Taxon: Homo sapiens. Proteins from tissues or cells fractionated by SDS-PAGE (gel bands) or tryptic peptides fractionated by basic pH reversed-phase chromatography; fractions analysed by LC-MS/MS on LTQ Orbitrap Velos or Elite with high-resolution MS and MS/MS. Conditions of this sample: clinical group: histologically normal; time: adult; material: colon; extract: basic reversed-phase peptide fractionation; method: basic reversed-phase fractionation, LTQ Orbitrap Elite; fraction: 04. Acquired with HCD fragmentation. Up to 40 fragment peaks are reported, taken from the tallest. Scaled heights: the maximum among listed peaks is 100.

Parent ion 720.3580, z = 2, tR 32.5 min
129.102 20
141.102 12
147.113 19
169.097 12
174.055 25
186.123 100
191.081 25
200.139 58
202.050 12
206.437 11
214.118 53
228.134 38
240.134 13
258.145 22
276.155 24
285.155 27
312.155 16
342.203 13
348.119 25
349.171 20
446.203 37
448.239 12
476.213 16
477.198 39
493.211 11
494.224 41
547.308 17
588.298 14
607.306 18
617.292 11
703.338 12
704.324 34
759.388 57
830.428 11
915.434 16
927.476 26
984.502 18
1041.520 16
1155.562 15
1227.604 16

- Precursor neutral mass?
  1438.701 Da, obtained as 2 × (m/z − 1.00728).

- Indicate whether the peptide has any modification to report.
  No, nothing to report.

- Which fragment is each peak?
  147.113,y1
349.171,y3
448.239,y4
547.308,y5
759.388,y7
830.428,y8
927.476,y9
984.502,y10
1041.520,y11
1155.562,y12
214.118,b2
285.155,b3
129.102,y1-H2O
186.123,a2
312.155,int PDV

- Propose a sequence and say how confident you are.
  NVANGGPAPDVVSDK
Assignment confidence: 0.99
Lower-ranked matches: none in contention